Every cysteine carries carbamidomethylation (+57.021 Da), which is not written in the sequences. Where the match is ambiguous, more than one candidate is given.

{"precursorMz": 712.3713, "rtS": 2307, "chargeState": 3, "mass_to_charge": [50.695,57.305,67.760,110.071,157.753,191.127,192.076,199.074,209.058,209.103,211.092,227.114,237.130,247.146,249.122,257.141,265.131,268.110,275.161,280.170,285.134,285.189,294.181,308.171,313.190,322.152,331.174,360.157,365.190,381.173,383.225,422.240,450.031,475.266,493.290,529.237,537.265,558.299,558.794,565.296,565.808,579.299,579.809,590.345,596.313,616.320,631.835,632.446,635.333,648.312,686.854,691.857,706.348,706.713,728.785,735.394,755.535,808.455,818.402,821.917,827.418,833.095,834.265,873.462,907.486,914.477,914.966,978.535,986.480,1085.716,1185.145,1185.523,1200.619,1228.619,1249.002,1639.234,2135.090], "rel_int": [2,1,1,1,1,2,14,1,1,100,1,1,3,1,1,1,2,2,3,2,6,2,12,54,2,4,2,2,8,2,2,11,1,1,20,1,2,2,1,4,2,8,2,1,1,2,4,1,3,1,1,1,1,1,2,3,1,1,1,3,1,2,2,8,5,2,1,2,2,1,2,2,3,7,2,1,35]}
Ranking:
#1 AHVGKPAPDFHATAVVDGAFK	99%
Formula: C98H147N27O27
Monoisotopic mass: 2134.0960 Da
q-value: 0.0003
Organism: Felis catus
Precursor neutral mass: 2134.092 Da
Assigned peaks: {"110.071": "imm H", "209.103": "b2", "247.146": "b5++", "257.141": "int(FH-CO)", "285.134": "int(FH)", "294.181": "y2", "308.171": "b3", "360.157": "int(PDF)", "365.190": "b4", "422.240": "y4", "493.290": "b5", "537.265": "y5", "558.299": "y11++", "579.299": "b11++", "590.345": "b6", "631.835": "y12++", "691.857": "b14-H2O++", "735.394": "y7", "821.917": "y16++", "873.462": "b9", "907.486": "y9", "914.477": "y18++", "978.535": "y10", "986.480": "b20-NH3++", "1228.619": "b12"}

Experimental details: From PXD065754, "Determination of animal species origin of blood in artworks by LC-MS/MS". Recorded for this sample: extract: tryptic peptide digest. Proteins were proteolysed with trypsin. Measured on timsTOF HT.